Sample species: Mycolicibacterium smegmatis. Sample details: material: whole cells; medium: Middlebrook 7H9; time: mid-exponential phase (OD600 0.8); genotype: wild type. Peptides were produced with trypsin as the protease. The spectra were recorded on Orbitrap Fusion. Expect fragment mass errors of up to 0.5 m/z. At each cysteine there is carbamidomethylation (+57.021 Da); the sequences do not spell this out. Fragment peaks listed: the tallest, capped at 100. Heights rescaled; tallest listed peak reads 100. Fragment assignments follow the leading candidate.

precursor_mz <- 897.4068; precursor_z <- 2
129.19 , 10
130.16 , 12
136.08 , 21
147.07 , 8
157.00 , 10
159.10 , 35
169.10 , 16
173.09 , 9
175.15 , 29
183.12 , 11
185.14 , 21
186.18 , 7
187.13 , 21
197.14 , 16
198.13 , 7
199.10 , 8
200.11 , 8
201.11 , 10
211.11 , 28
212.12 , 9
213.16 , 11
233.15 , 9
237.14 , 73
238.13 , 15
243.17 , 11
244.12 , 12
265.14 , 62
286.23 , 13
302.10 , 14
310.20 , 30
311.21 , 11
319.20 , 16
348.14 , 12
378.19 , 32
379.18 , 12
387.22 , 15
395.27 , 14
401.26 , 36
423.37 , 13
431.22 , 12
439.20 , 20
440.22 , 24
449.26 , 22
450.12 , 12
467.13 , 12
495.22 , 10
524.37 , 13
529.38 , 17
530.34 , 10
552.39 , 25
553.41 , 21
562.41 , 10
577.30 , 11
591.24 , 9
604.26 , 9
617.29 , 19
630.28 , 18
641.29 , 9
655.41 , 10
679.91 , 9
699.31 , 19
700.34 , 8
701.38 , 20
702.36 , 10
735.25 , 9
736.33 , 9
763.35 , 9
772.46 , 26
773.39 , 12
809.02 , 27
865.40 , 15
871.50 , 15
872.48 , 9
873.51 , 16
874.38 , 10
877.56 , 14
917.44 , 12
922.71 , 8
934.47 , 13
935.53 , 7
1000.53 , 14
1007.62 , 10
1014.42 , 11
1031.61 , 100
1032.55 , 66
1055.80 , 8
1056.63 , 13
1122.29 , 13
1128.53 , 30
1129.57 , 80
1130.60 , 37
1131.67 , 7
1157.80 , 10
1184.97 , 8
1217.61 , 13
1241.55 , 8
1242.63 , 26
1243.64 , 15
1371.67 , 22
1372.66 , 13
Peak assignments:
y1 +R: 175.15
y3 +GS: 319.20
y6 +GQL: 617.29
y8 +PY: 877.56
y8++: 439.20
y9 +G: 934.47
y10 +P: 1031.61
y11 +W: 1217.61
b2 +AG: 129.19
b5 +WDM(ox): 577.30
b6 +W: 763.35
b8 +PG: 917.44
b9 +P: 1014.42
y2-H2O: 244.12
y3-NH3: 302.10
a6: 735.25
imm(Y): 136.08
imm(W): 159.10
y9 isotope: 935.53
y10 isotope: 1032.55
Peptide matches:
#1 AGWDM(ox)WPGPYGQLGSR	high, 99%
Modified residues: oxidation on M5
Chemical formula: C81H112N22O23S
Intensity explained: 25%
Backbone bonds with an ion: 9 of 15
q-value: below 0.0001
From protein: Oxidoreductase, aldo/keto reductase family (MSMEI_6564, I7FNY1)
Measured neutral mass: 1792.799 Da
Order taken from the database: A1-G2, W3-M5, G11-L13, G14-S15